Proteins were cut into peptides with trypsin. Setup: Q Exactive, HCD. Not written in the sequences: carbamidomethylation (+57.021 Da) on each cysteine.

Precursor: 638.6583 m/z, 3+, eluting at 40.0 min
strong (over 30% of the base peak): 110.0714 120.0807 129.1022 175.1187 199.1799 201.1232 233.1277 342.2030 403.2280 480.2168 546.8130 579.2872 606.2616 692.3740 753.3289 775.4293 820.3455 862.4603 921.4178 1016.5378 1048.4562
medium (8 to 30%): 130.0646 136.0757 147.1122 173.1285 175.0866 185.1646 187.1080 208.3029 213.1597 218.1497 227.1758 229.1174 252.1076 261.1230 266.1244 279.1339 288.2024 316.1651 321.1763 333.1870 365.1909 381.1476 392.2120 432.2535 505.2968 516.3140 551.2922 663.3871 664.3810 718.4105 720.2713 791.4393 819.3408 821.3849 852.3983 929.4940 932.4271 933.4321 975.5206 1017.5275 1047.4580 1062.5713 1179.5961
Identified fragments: {"147.1122": "y1 +K", "321.1763": "y3 +SS", "392.2120": "y4 +A", "505.2968": "y5 +L", "718.4105": "y8 +GGV", "775.4293": "y9 +G", "862.4603": "y10 +S", "1062.5713": "y12 +SI", "266.1244": "b2 +HQ", "381.1476": "b3 +D", "606.2616": "b6 +PGA", "753.3289": "b7 +F", "852.3983": "b8 +V", "129.1022": "y1-H2O", "921.4178": "b9-H2O", "110.0714": "imm(H)", "120.0807": "imm(F)"}
Best candidate: HQDPGAFVSISGGGVLASSK
Confidence: fairly high
Mods: none | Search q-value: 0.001 | Neutral mass: 1912.953 Da | Order not fixed by the main ion series: H1-Q2, P4-A6, S9-I10, G13-V15